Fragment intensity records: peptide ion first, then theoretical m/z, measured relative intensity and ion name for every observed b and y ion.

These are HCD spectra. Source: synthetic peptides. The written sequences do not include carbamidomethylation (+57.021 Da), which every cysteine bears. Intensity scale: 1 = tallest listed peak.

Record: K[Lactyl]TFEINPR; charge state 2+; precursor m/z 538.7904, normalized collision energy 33
mz=175.119, height=0.112, id=y1 / mz=272.172, height=0.132, id=y2 / mz=302.171, height=0.137, id=b2 / mz=386.215, height=0.124, id=y3 / mz=449.239, height=0.065, id=b3 / mz=499.299, height=0.257, id=y4 / mz=578.282, height=0.031, id=b4 / mz=628.341, height=0.261, id=y5 / mz=775.410, height=1.000, id=y6 / mz=805.409, height=0.007, id=b6
mz=876.457, height=0.559, id=y7

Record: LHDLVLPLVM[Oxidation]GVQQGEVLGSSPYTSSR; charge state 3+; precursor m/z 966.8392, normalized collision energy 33
mz=175.119, height=0.107, id=y1 / mz=240.134, height=0.043, id=b4²⁺ / mz=251.150, height=0.112, id=b2 / mz=262.151, height=0.078, id=y2 / mz=355.677, height=0.047, id=y6²⁺ / mz=366.177, height=0.225, id=b3 / mz=394.737, height=0.046, id=b7²⁺ / mz=450.231, height=0.061, id=y4 / mz=479.261, height=0.178, id=b4 / mz=500.813, height=0.032, id=b9²⁺
mz=578.330, height=0.467, id=b5 / mz=602.842, height=0.032, id=b11²⁺ / mz=691.414, height=0.513, id=b6 / mz=710.347, height=0.304, id=y6 / mz=788.466, height=0.042, id=b7 / mz=797.379, height=0.203, id=y7 / mz=798.387, height=0.073, id=y15²⁺ / mz=884.411, height=0.206, id=y8 / mz=901.551, height=0.138, id=b8 / mz=941.432, height=1.000, id=y9
mz=1000.619, height=0.101, id=b9 / mz=1054.516, height=0.578, id=y10 / mz=1104.552, height=0.039, id=y21²⁺ / mz=1147.654, height=0.049, id=b10 / mz=1153.585, height=0.241, id=y11 / mz=1282.627, height=0.111, id=y12 / mz=1303.744, height=0.072, id=b12 / mz=1339.649, height=0.288, id=y13 / mz=1467.707, height=0.112, id=y14 / mz=1595.766, height=0.087, id=y15

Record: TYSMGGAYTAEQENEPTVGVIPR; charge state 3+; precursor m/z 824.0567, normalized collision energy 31
mz=175.119, height=0.781, id=y1 / mz=265.118, height=0.228, id=b2 / mz=271.176, height=0.017, id=y5²⁺ / mz=272.172, height=0.803, id=y2 / mz=352.150, height=0.177, id=b3 / mz=371.235, height=0.048, id=y7²⁺ / mz=419.761, height=0.217, id=y8²⁺ / mz=483.191, height=0.030, id=b4 / mz=484.282, height=0.010, id=y9²⁺ / mz=484.324, height=0.039, id=y4
mz=541.346, height=0.691, id=y5 / mz=640.414, height=0.231, id=y6 / mz=668.271, height=0.040, id=b7 / mz=741.462, height=0.199, id=y7 / mz=820.418, height=0.019, id=y15²⁺ / mz=831.334, height=0.039, id=b8 / mz=838.515, height=1.000, id=y8 / mz=932.382, height=0.009, id=b9 / mz=937.468, height=0.020, id=y17²⁺ / mz=967.557, height=0.068, id=y9
mz=1003.419, height=0.033, id=b10 / mz=1081.600, height=0.146, id=y10 / mz=1103.526, height=0.017, id=y21²⁺ / mz=1132.462, height=0.019, id=b11 / mz=1210.643, height=0.046, id=y11 / mz=1260.520, height=0.025, id=b12 / mz=1338.701, height=0.013, id=y12 / mz=1467.744, height=0.022, id=y13 / mz=1538.781, height=0.012, id=y14 / mz=1632.648, height=0.042, id=b15

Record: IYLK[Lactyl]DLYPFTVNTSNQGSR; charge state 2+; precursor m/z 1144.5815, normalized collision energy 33
mz=175.119, height=0.091, id=y1 / mz=277.155, height=0.257, id=b2 / mz=319.172, height=0.034, id=y3 / mz=390.239, height=0.057, id=b3 / mz=447.231, height=0.047, id=y4 / mz=561.274, height=0.035, id=y5 / mz=648.306, height=0.042, id=y6 / mz=705.382, height=0.082, id=b5 / mz=863.397, height=0.105, id=y8 / mz=962.465, height=0.094, id=y9
mz=1063.513, height=0.074, id=y10 / mz=1210.581, height=0.036, id=y11 / mz=1307.634, height=1.000, id=y12 / mz=1470.697, height=0.212, id=y13 / mz=1583.781, height=0.047, id=y14 / mz=1698.808, height=0.068, id=y15

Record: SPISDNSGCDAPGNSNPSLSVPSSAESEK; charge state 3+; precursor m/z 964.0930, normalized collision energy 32
mz=147.113, height=0.070, id=y1 / mz=185.092, height=0.213, id=b2 / mz=276.155, height=0.013, id=y2 / mz=298.176, height=0.132, id=b3 / mz=363.187, height=0.035, id=y3 / mz=385.208, height=0.065, id=b4 / mz=417.696, height=0.044, id=y8²⁺ / mz=492.230, height=0.032, id=y4 / mz=500.235, height=0.074, id=b5 / mz=563.267, height=0.045, id=y5
mz=614.278, height=0.042, id=b6 / mz=650.299, height=0.037, id=y6 / mz=659.330, height=0.062, id=y13²⁺ / mz=701.310, height=0.007, id=b7 / mz=737.331, height=0.011, id=y7 / mz=758.332, height=0.016, id=b8 / mz=834.384, height=1.000, id=y8 / mz=893.926, height=0.109, id=y18²⁺ / mz=933.452, height=0.099, id=y9 / mz=1020.484, height=0.178, id=y10
mz=1033.389, height=0.078, id=b10 / mz=1104.426, height=0.178, id=b11 / mz=1133.568, height=0.121, id=y11 / mz=1220.600, height=0.007, id=y12 / mz=1317.653, height=0.200, id=y13 / mz=1372.543, height=0.034, id=b14 / mz=1431.696, height=0.026, id=y14 / mz=1459.575, height=0.015, id=b15 / mz=1518.728, height=0.014, id=y15

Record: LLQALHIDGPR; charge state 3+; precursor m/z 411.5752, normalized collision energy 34
mz=175.119, height=0.207, id=y1 / mz=227.175, height=0.058, id=b2 / mz=329.193, height=1.000, id=y3 / mz=347.685, height=0.345, id=y6²⁺ / mz=404.227, height=0.037, id=y7²⁺ / mz=439.746, height=0.056, id=y8²⁺ / mz=444.220, height=0.243, id=y4 / mz=557.304, height=0.394, id=y5 / mz=694.363, height=0.389, id=y6 / mz=807.447, height=0.182, id=y7
mz=878.484, height=0.154, id=y8

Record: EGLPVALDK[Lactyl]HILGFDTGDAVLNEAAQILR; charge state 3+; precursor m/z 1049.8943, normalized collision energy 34
mz=175.119, height=0.170, id=y1 / mz=187.071, height=0.266, id=b2 / mz=288.203, height=0.072, id=y2 / mz=300.155, height=0.066, id=b3 / mz=401.287, height=0.076, id=y3 / mz=496.277, height=0.109, id=b5 / mz=529.346, height=0.084, id=y4 / mz=600.383, height=0.153, id=y5 / mz=671.420, height=0.318, id=y6 / mz=800.462, height=0.205, id=y7
mz=914.505, height=0.624, id=y8 / mz=1027.589, height=1.000, id=y9 / mz=1126.658, height=0.292, id=y10 / mz=1132.600, height=0.095, id=b10 / mz=1197.695, height=0.209, id=y11 / mz=1291.185, height=0.068, id=y23²⁺ / mz=1312.722, height=0.067, id=y12 / mz=1369.743, height=0.163, id=y13 / mz=1424.764, height=0.054, id=y26²⁺ / mz=1470.791, height=0.145, id=y14
mz=1585.818, height=0.090, id=y15 / mz=1789.908, height=0.137, id=y17 / mz=1902.992, height=0.057, id=y18

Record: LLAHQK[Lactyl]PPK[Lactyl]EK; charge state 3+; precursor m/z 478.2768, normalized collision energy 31
mz=147.113, height=1.000, id=y1 / mz=227.175, height=0.022, id=b2 / mz=238.639, height=0.001, id=y3²⁺ / mz=276.155, height=0.019, id=y2 / mz=287.166, height=0.002, id=y4²⁺ / mz=335.692, height=0.027, id=y5²⁺ / mz=382.227, height=0.001, id=b6²⁺ / mz=435.271, height=0.001, id=b4 / mz=476.271, height=0.009, id=y3 / mz=568.309, height=0.035, id=y8²⁺
mz=573.324, height=0.047, id=y4 / mz=603.828, height=0.070, id=y9²⁺ / mz=660.370, height=0.048, id=y10²⁺ / mz=670.377, height=0.143, id=y5 / mz=763.446, height=0.006, id=b6 / mz=870.493, height=0.011, id=y6 / mz=998.552, height=0.019, id=y7

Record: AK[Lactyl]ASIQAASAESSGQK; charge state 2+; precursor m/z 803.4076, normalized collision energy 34
mz=147.113, height=0.063, id=y1 / mz=272.160, height=1.000, id=b2 / mz=275.171, height=0.037, id=y2 / mz=332.193, height=0.115, id=y3 / mz=343.198, height=0.562, id=b3 / mz=419.225, height=0.160, id=y4 / mz=430.230, height=0.162, id=b4 / mz=506.257, height=0.296, id=y5 / mz=543.314, height=0.027, id=b5 / mz=635.299, height=0.155, id=y6
mz=706.337, height=0.186, id=y7 / mz=793.369, height=0.456, id=y8 / mz=864.406, height=0.483, id=y9 / mz=935.443, height=0.589, id=y10 / mz=1063.501, height=0.483, id=y11 / mz=1176.585, height=0.250, id=y12 / mz=1263.618, height=0.433, id=y13 / mz=1334.655, height=0.509, id=y14

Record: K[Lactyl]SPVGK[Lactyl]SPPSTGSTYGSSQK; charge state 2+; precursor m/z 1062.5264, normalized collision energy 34
mz=147.113, height=0.046, id=y1 / mz=288.155, height=0.150, id=b2 / mz=385.208, height=0.119, id=b3 / mz=484.277, height=0.072, id=b4 / mz=506.257, height=0.099, id=y5 / mz=541.298, height=0.179, id=b5 / mz=648.807, height=0.180, id=y13²⁺ / mz=669.320, height=0.098, id=y6 / mz=741.414, height=0.083, id=b6 / mz=914.421, height=0.104, id=y9
mz=918.952, height=0.090, id=y18²⁺ / mz=1015.469, height=0.066, id=y10 / mz=1102.501, height=0.095, id=y11 / mz=1199.554, height=0.151, id=y12 / mz=1296.607, height=1.000, id=y13 / mz=1383.639, height=0.321, id=y14 / mz=1640.776, height=0.193, id=y16

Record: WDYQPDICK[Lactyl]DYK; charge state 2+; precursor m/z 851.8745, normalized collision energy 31
mz=147.113, height=0.296, id=y1 / mz=302.114, height=1.000, id=b2 / mz=310.176, height=0.304, id=y2 / mz=425.203, height=0.093, id=y3 / mz=465.177, height=0.369, id=b3 / mz=593.235, height=0.096, id=b4 / mz=625.319, height=0.213, id=y4 / mz=758.835, height=0.003, id=y11²⁺ / mz=785.350, height=0.002, id=y5 / mz=898.434, height=0.004, id=y6
mz=918.399, height=0.010, id=b7 / mz=1110.514, height=0.006, id=y8

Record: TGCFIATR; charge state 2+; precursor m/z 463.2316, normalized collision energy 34
mz=159.076, height=0.200, id=b2 / mz=175.119, height=0.217, id=y1 / mz=230.648, height=0.008, id=y4²⁺ / mz=276.167, height=0.111, id=y2 / mz=304.182, height=0.007, id=y5²⁺ / mz=319.107, height=0.221, id=b3 / mz=347.204, height=0.517, id=y3 / mz=384.197, height=0.032, id=y6²⁺ / mz=460.288, height=0.750, id=y4 / mz=466.175, height=0.017, id=b4
mz=607.356, height=1.000, id=y5 / mz=767.387, height=0.409, id=y6 / mz=824.408, height=0.355, id=y7

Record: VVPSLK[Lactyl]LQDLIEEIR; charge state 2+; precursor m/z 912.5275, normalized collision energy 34
mz=175.119, height=0.176, id=y1 / mz=199.144, height=0.077, id=b2 / mz=288.203, height=0.198, id=y2 / mz=383.229, height=0.041, id=b4 / mz=417.246, height=0.107, id=y3 / mz=496.313, height=0.013, id=b5 / mz=546.288, height=0.174, id=y4 / mz=659.372, height=0.146, id=y5 / mz=664.875, height=0.018, id=y10²⁺ / mz=696.429, height=0.015, id=b6
mz=721.417, height=0.030, id=y11²⁺ / mz=772.456, height=0.322, id=y6 / mz=813.459, height=0.394, id=y13²⁺ / mz=862.993, height=0.018, id=y14²⁺ / mz=887.483, height=0.385, id=y7 / mz=1015.542, height=0.768, id=y8 / mz=1128.626, height=1.000, id=y9 / mz=1328.742, height=0.563, id=y10 / mz=1441.826, height=0.159, id=y11 / mz=1528.858, height=0.209, id=y12
mz=1625.911, height=0.325, id=y13

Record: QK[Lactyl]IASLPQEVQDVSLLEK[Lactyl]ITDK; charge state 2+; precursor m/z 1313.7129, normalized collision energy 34
mz=147.113, height=0.202, id=y1 / mz=262.140, height=0.164, id=y2 / mz=329.182, height=1.000, id=b2 / mz=363.187, height=0.311, id=y3 / mz=442.266, height=0.526, id=b3 / mz=513.303, height=0.250, id=b4 / mz=600.335, height=0.258, id=b5 / mz=676.388, height=0.380, id=y5 / mz=713.419, height=0.114, id=b6 / mz=805.430, height=0.142, id=y6
mz=918.514, height=0.259, id=y7 / mz=957.507, height=0.125, id=y16²⁺ / mz=1031.598, height=0.161, id=y8 / mz=1118.630, height=0.482, id=y9 / mz=1217.699, height=0.165, id=y10 / mz=1332.726, height=0.165, id=y11 / mz=1460.784, height=0.185, id=y12 / mz=1559.853, height=0.165, id=y13 / mz=1914.007, height=0.684, id=y16